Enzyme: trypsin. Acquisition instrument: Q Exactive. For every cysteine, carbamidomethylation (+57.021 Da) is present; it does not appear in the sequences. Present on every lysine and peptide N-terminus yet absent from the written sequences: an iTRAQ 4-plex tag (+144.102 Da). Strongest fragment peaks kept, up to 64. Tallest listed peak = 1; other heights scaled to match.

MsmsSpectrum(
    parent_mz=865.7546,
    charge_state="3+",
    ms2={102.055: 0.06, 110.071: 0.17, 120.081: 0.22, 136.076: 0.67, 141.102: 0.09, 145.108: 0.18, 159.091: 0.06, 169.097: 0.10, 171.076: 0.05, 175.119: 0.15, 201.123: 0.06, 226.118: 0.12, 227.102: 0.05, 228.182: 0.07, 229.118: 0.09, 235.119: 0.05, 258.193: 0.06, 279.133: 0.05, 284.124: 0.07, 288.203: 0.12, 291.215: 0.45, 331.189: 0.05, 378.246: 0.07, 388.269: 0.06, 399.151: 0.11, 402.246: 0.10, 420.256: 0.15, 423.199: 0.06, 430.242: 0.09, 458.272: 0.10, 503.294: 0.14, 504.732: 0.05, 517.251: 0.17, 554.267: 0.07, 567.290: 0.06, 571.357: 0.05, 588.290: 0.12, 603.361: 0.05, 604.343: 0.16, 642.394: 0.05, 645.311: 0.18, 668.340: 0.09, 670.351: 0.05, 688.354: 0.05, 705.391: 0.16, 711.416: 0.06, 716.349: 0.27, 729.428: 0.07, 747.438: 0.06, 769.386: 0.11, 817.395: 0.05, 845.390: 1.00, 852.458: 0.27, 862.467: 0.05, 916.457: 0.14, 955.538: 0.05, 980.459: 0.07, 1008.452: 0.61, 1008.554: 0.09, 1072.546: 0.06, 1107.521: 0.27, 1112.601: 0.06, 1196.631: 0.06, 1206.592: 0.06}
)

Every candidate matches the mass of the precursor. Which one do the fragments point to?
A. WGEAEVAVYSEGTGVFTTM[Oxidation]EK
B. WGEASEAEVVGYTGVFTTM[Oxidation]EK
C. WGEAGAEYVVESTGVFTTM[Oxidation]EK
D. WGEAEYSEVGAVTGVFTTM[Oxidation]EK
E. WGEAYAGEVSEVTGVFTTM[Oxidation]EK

Candidate C: WGEAGAEYVVESTGVFTTM[Oxidation]EK. Matched b and y ions by option: 10 for A, 10 for B, 16 for C, 10 for D and 12 for E.

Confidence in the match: 99%
Peak assignments:
y1: 291.215
y2: 420.256
y3: 567.290
y4: 668.340
y5: 769.386
y6: 916.457
y8: 1072.546
b1: 331.189
b3: 517.251
b4: 588.290
b5: 645.311
b6: 716.349
b7: 845.390
b8: 1008.452
b9: 1107.521
b10: 1206.592
y2-18: 402.246
y3-64: 503.294
y4-64: 604.343
y5-64: 705.391
y6-64: 852.458
y8-64: 1008.554
y10-64: 1196.631
a6: 688.354
a7: 817.395
a8: 980.459
internal VE-28: 201.123
internal VE: 229.118
imm E: 102.055
imm F: 120.081
imm Y: 136.076
imm W: 159.091
cleaved tag: 145.108